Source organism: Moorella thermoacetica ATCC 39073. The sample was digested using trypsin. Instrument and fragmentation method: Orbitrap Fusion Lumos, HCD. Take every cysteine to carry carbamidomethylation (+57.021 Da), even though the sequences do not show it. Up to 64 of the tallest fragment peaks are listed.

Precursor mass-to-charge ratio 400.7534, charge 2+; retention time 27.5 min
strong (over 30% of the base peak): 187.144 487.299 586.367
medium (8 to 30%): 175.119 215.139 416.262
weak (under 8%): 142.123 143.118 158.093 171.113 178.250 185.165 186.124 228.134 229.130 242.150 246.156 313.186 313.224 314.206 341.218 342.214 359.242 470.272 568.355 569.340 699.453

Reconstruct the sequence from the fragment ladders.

With a charge of 2+, the precursor at m/z 400.7534 amounts to 799.492 Da as a neutral molecule.

Reading from the C-terminal end, the y series starts at water plus a proton (19.018):
y1 175.119: +156.101 = R
y2 246.156: +71.037 = A
y3 359.242: +113.086 = L/I
y4 416.262: +57.020 = G
y5 487.299: +71.037 = A
y6 586.367: +99.068 = V
y7 699.453: +113.086 = L/I
From the last y ion to the whole peptide (MH+): 101.05 = T

Here is the b series, read from the N-terminus and starting from a proton (1.007):
b2 215.139: +214.132 = tentatively L/I + T, order unknown
b3 314.206: +99.067 = V

The matched peptide reads TIVAGIAR and has a calculated mass of 799.492 Da. Caveat: nothing in these steps tells L from I.

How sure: very high, 99%
Annotation: y(1) at 175.119; y(2) at 246.156; y(3) at 359.242; y(4) at 416.262; y(5) at 487.299; y(6) at 586.367; y(7) at 699.453; b(2) at 215.139; b(3) at 314.206; y(1)-NH3 at 158.093; y(2)-NH3 at 229.130; y(3)-NH3 at 342.214; y(5)-NH3 at 470.272; y(6)-NH3 at 569.340; a(2) at 187.144; int. VA-CO at 143.118; int. VA at 171.113; int. VAG at 228.134; int. AGI at 242.150; int. AGIA at 313.186; int. IVAG at 341.218